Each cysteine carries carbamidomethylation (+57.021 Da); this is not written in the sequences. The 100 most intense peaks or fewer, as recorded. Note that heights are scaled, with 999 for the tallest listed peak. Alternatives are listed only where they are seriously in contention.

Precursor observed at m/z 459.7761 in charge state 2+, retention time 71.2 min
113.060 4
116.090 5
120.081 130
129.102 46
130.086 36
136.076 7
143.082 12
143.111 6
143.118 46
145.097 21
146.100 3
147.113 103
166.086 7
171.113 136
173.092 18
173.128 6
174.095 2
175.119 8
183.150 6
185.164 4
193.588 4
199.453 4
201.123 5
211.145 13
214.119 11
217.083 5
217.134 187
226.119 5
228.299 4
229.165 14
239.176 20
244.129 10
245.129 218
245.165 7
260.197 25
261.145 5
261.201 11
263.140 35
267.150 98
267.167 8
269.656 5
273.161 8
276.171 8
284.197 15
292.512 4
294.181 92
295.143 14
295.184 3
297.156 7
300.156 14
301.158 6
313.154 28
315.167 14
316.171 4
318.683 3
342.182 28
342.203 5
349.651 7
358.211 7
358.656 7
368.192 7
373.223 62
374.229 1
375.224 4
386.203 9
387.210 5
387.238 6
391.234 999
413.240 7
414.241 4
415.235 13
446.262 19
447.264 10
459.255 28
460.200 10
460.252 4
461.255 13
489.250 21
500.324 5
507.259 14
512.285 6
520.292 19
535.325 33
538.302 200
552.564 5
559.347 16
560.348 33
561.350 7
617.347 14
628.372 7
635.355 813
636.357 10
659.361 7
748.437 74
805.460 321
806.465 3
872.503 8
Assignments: y1 (147.113), y2 (294.181), y3 (391.234), y4 (538.302), y4^2 (269.656), y5 (635.355), y6 (748.437), y7 (805.460), b2 (171.113), b3 (284.197), y1-H2O (129.102), y1-NH3 (130.086), y2-H2O (276.171), y3-H2O (373.223), y4-H2O (520.292), y4-NH3^2 (261.145), a2 (143.118), internal LP-CO (183.150), internal LP (211.145), internal PF-CO (217.134), internal PF (245.129), internal PFP (342.182), internal LPF (358.211), internal GLPF (415.235), internal PFPF (489.250), immonium F (120.081), y2 iso1 (295.184), y3-H2O iso1 (374.229), y5 iso1 (636.357), y7 iso1 (806.465)
Putative IDs: {"LGLPFPFK": "99%"}
Modified residues: none
Theoretical neutral mass: 917.5375 Da
Precursor mass error: +0.2 ppm
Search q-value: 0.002
Neutral mass: 917.538 Da

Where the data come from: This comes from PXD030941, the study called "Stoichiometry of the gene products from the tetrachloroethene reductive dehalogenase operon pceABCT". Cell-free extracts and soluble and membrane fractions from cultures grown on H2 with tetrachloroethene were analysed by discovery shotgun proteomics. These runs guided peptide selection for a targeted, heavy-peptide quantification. Digest: trypsin. The instrument was Orbitrap Exploris 480.